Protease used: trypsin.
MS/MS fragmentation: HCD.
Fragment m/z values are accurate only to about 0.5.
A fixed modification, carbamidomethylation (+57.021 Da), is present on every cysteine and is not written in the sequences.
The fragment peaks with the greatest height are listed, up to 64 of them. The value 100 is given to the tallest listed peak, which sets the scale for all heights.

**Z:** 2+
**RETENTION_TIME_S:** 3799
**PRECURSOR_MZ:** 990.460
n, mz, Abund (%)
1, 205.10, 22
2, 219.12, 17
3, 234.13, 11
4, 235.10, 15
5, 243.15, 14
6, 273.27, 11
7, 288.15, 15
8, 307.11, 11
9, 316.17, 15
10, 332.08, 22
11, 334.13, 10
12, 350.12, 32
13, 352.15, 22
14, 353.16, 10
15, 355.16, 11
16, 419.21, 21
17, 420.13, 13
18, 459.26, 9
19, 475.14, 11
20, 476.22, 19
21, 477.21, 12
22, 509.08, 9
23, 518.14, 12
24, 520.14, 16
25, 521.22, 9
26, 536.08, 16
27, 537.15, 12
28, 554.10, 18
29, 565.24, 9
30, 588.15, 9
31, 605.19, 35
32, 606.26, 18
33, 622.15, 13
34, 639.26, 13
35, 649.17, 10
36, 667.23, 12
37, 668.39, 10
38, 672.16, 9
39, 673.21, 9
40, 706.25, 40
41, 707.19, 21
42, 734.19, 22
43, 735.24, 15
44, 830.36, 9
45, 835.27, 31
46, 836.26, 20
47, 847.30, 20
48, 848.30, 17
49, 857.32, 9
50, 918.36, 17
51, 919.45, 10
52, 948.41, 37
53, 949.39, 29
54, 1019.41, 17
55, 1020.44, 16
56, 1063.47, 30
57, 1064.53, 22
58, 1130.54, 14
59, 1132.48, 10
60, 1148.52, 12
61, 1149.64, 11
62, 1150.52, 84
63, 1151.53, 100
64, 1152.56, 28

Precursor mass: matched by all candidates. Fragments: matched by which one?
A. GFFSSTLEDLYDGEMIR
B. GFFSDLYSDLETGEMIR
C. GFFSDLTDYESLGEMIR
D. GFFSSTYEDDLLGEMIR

The peptide is GFFSDLYSDLETGEMIR (B).

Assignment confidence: confident
Fragment ions: 205.10 b2 | 288.15 y2 | 334.13 b3-18 | 352.15 b3 | 419.21 y3 | 536.08 b5-18 | 554.10 b5 | 605.19 y5 | 606.26 y5 isotope | 639.26 a6 | 649.17 b6-18 | 667.23 b6 | 706.25 y6 | 707.19 y6 isotope | 830.36 b7 | 835.27 y7 | 836.26 y7 isotope | 948.41 y8 | 949.39 y8 isotope | 1063.47 y9 | 1064.53 y9 isotope | 1132.48 y10-18 | 1150.52 y10